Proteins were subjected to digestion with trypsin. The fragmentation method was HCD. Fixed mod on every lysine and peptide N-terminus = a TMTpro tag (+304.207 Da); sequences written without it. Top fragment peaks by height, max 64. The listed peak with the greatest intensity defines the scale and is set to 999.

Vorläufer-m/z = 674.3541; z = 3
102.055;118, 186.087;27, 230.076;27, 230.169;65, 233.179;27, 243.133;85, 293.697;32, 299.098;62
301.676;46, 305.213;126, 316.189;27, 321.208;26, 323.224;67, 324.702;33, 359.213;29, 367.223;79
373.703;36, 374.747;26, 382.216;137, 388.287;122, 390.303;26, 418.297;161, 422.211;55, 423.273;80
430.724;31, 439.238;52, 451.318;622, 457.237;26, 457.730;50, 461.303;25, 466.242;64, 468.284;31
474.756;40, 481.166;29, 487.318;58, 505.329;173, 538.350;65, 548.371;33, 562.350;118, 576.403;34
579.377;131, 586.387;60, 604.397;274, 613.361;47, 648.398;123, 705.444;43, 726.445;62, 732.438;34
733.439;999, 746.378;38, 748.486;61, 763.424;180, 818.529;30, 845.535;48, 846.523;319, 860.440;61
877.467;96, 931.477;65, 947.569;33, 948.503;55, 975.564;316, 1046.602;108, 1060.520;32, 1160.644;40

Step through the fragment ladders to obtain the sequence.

Precursor m/z 674.3541, charge 3+, neutral mass 2020.040 Da.

y ladder, read from the C-terminal end, beginning with water plus a proton (19.018):
y1 451.318: +432.300 = K(+304.21)
y2 579.377: +128.059 = Q
y3 746.378: +167.001 = S(+79.97)
Going from the last y ion to the whole peptide (MH+): 1274.67 = an unread stretch

b ladder from the N-terminus, baseline proton = 1.007:
b1 418.297: +417.290 = L/I with the terminal +304.21
b2 505.329: +87.032 = S
b3 604.397: +99.068 = V
b4 733.439: +129.042 = E
b5 846.523: +113.084 = L/I
b6 975.564: +129.041 = E
b7 1046.602: +71.038 = A
b8 1160.644: +114.042 = N

Across the two ladders, b 1160.644 to the complement of y 746.378: 115.03 = D

Answer: the peptide is LSVELEANDS[Phospho]QK, with calculated mass 2020.037 Da. These steps cannot tell L from I.

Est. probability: 0.99
Labelled peaks: 733.439 b(4) | 451.318 y(1) | 846.523 b(5) | 975.564 b(6) | 604.397 b(3) | 763.424 y(4)-98 | 505.329 b(2) | 418.297 b(1) | 382.216 y(4)-98^2 | 579.377 y(2) | 305.213 cleaved tag | 648.398 y(3)-98 | 102.055 imm. E | 562.350 y(2)-17 | 1046.602 b(7) | 877.467 y(5)-98 | 243.133 int EL | 586.387 b(3)-18 | 487.318 b(2)-18 | 948.503 y(6)-98 | 439.238 y(5)-98^2 | 705.444 a(4) | 474.756 y(6)-98^2 | 1160.644 b(8) | 746.378 y(3) | 576.403 a(3) | 324.702 y(3)-98^2 | 947.569 a(6) | 818.529 a(5) | 230.076 int ND | 186.087 int AN | 390.303 a(1)